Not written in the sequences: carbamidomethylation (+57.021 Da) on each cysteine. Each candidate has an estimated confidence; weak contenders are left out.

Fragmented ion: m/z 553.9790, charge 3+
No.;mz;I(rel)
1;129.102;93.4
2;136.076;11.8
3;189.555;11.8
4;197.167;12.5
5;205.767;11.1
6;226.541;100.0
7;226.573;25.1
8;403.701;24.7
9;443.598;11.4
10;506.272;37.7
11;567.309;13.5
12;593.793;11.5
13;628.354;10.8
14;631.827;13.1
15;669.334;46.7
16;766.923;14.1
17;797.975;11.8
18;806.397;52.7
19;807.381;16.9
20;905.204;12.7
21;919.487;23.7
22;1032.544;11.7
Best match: KLGVETIIHYSFPR
Confidence: 99%
Close rivals: nothing close
PTMs: none
Molecular formula: C78H122N20O20
Monoisotopic mass: 1658.9144 Da
Mass error: +0.4 ppm
Share of listed intensity explained: 39%
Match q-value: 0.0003
Protein: DUF3798 domain-containing protein (Ferpe_1690, H9UE05)
Location: 147-160
Protein's organism: Fervidobacterium pennivorans
Order not fixed by the main ion series: K1-V4, T6-I7, S11-R14
Assignments: y_4 506.27 | y_5 669.33 | y_6 806.40 | y_6++ 403.70 | y_7 919.49 | y_9++ 567.31 | y_10++ 631.83 | imm. Y 136.08

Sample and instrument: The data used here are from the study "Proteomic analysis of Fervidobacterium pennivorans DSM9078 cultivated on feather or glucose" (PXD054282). The sample was prepared from Fervidobacterium pennivorans DSM 9078. Sample details: strain: DSM 9078; genome: CP003260. The proteins had been digested by trypsin. Instrument | Orbitrap Exploris 480.